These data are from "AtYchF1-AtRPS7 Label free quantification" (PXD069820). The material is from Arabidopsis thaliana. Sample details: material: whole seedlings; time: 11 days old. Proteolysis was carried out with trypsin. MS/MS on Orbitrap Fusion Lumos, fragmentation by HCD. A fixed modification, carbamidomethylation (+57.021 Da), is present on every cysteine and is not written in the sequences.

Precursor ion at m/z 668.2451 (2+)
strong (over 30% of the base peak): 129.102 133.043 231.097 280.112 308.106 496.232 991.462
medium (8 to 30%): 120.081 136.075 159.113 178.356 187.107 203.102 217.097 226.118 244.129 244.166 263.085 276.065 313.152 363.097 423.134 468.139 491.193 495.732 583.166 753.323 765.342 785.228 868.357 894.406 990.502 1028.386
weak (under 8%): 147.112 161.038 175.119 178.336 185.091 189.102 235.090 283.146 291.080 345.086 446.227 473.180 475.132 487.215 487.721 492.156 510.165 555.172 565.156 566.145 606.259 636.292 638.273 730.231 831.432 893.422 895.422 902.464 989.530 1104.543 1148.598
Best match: CFCDFCSDKP 99%
Chemical formula: C55H78N14O19S3
Precursor mass error: +2.0 ppm
Peak assignments: 120.081 = F immonium, 133.043 = a1, 244.166 = y2, 280.112 = a2, 308.106 = b2, 345.086 = internal CSD-18, 363.097 = internal CSD, 423.134 = internal FCD, 446.227 = y4, 468.139 = b3, 491.193 = internal CSDK, 510.165 = internal DFCS, 555.172 = a4, 565.156 = b4-18, 583.166 = b4, 606.259 = y5, 730.231 = b5, 753.323 = y6, 868.357 = y7, 1028.386 = y8